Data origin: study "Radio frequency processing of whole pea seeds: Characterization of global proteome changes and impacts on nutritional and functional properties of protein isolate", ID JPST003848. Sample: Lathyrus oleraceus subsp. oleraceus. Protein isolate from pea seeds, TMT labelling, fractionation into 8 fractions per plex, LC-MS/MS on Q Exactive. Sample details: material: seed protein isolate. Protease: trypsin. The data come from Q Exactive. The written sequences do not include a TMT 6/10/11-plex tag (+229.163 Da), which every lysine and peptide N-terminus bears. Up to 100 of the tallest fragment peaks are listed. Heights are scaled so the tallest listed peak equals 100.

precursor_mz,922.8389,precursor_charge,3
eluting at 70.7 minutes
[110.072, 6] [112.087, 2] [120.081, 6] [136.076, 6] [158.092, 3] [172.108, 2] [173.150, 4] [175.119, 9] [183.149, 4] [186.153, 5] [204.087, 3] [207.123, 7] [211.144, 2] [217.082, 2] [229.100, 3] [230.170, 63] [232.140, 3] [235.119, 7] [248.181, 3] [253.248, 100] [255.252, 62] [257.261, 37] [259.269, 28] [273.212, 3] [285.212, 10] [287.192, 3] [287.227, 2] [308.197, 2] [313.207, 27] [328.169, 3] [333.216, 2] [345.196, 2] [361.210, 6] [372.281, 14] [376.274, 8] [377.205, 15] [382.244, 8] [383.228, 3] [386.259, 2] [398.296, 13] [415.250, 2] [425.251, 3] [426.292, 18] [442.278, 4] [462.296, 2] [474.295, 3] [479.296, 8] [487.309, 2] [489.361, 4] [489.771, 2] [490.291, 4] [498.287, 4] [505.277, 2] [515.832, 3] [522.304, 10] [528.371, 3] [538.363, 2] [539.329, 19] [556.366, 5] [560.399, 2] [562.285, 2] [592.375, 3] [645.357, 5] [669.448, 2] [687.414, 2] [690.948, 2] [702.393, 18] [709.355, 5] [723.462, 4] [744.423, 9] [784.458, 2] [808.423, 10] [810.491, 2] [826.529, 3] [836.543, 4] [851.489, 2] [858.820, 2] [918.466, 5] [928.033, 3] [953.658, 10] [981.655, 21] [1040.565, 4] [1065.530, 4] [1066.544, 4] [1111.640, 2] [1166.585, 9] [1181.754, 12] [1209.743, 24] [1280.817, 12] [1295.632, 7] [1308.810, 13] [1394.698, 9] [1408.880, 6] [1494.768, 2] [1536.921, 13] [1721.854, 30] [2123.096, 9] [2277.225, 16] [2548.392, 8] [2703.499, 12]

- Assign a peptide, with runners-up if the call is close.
  M(ox)IPTKPMVVETFSEYPPLGR
ID confidence: confident

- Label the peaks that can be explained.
  imm(R-NH3) 112.087
imm(F) 120.081
imm(Y) 136.076
y_1-NH3 158.092
y_1 175.119
intact tag 230.170
y_2 232.140
internal-PPL 308.197
internal-PMV 328.169
b_1 377.205
y_4-NH3 425.251
b_2-CH4SO 426.292
y_4 442.278
a_2 462.296
b_2 490.291
y_5-NH3 522.304
y_5 539.329
internal-PTK 556.366
internal-IPTK 669.448
y_6 702.393
internal-PTKPM 784.458
b_11^2 851.489
y_8 918.466
b_5-CH4SO 981.655
y_9 1065.530
y_10 1166.585
b_7-CH4SO 1209.743
y_11 1295.632
b_8-CH4SO 1308.810
y_12 1394.698
b_10-CH4SO 1536.921
y_15 1721.854
y_18 2277.225

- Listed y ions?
  y1, y2, y4, y5, y6, y8, y9, y10, y11, y12, y15 and y18.

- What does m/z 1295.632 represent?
  It is y_11 at m/z 1295.632: the last 11 residues (ETFSEYPPLGR), charge 1+.

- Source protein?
  Elongation factor 1-alpha (KIW84_065173, A0A9D4WEL5, Pisum sativum), residues 392 to 411 (shared; other genes: 1).